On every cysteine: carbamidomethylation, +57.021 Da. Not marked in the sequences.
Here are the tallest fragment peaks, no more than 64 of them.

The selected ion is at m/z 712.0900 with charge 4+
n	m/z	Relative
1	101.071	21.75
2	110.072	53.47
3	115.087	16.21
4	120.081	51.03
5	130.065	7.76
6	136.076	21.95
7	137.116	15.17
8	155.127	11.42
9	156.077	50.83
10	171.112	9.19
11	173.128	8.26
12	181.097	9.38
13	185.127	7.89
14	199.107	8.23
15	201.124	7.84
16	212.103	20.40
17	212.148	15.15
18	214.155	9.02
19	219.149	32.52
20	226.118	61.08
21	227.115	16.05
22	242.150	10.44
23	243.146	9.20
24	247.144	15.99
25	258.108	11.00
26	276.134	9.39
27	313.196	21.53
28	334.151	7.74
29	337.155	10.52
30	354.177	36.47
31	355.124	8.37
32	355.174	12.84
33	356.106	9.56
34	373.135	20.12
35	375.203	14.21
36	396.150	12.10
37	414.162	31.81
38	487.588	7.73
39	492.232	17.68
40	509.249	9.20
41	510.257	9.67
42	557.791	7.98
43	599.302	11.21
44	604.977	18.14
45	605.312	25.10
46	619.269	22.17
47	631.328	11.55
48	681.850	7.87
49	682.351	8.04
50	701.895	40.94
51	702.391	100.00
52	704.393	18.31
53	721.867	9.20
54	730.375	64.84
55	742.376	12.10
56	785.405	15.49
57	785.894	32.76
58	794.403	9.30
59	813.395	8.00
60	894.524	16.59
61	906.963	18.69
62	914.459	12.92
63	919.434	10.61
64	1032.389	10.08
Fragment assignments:
y1 +H: 156.077
y2 +A: 227.115
y3 +Q: 355.174
y4 +H: 492.232
y5 +L: 605.312
y6 +H: 742.376
y8 +TA: 914.459
y10^2+ +SL: 557.791
y11^2+ +F: 631.328
y12^2+ +T: 681.850
y13^2+ +P: 730.375
y14^2+ +Q: 794.403
y16^2+ +PQ: 906.963
y16^3+: 604.977
b2 +VF: 247.144
b3 +Q: 375.203
b5 +ED: 619.269
y13-NH3^2+: 721.867
y14-H2O^2+: 785.405
y14-NH3^2+: 785.894
a2: 219.149
int PT-CO: 171.112
int SL-CO: 173.128
int PT-H2O: 181.097
int PT: 199.107
int SL: 201.124
int PN: 212.103
int PQ: 226.118
int QE: 258.108
int FQ: 276.134
int PQQ: 354.177
int QED-H2O: 355.124
int QED: 373.135
int DPNS: 414.162
imm(Q): 101.071
imm(H): 110.072
imm(F): 120.081
y12^2+ M+1: 682.351
Sequence: VFQEDPNSDPQQPTFSLTAHLHQAH as its M+1 isotope (confidence 85%)
PTMs: none
Molecular formula: C125H182N36O41
Calculated monoisotopic mass: 2843.3263 Da
Backbone bonds with an ion: 16 of 24
Species: Homo sapiens
Residues whose order the peaks leave open: V1-F2, E4-D5, P6-D9, P10-Q11, S16-L17, T18-A19

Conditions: Sample organism: Homo sapiens. Experimental condition: material: formalin-fixed paraffin-embedded tumor tissue; clinical group: diffuse large B-cell lymphoma; mixed: patient tumor and super-SILAC cell line standard; extract: tryptic peptides, strong anion exchange fractionation. For these spectra the fragmentation method was HCD.